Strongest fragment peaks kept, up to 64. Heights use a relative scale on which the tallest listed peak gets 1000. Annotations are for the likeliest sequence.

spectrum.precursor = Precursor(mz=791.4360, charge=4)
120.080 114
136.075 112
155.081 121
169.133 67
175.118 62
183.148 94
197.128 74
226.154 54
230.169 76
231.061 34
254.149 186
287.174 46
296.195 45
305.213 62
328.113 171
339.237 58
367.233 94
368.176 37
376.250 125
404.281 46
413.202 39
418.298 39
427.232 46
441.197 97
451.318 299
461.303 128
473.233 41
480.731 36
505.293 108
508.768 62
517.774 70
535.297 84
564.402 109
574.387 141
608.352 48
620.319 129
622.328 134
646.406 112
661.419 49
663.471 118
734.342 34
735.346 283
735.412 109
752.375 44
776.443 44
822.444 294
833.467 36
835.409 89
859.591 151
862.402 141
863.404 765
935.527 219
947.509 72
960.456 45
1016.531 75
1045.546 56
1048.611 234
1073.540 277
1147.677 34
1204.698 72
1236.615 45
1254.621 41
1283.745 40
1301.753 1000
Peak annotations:
| m/z | ion |
|---|---|
| 120.080 | imm. F |
| 136.075 | imm. Y |
| 305.213 | intact tag |
| 451.318 | y1+ |
| 461.303 | b2+ |
| 564.402 | y2+ |
| 574.387 | b3+ |
| 661.419 | b4+ |
| 663.471 | y3+ |
| 776.443 | b5+ |
| 833.467 | b6+ |
| 859.591 | y5+ |
| 947.509 | b7+ |
| 1016.531 | b8-H2O+ |
| 1236.615 | b10-H2O+ |
| 1254.621 | b10+ |
Interpretation: [TMTpro]-GVISDGNSYGVPDDLLYSFPVVIK[TMTpro] 90%
Precursor mass error: +0.1 ppm
Matched intensity: 21%
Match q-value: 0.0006
Protein match: Malate dehydrogenase, cytoplasmic (Mdh1, P14152)
Protein positions: 270-293
Protein's organism: Mus musculus
Order taken from the database: G1-V2, S8-G10, V11-F19, P20-V21

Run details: Sample from Mus musculus. Experimental condition: material: chondrocytes; extract: total protein (unenriched); fraction: 11. The digesting enzyme was trypsin. The instrument was Orbitrap Fusion Lumos.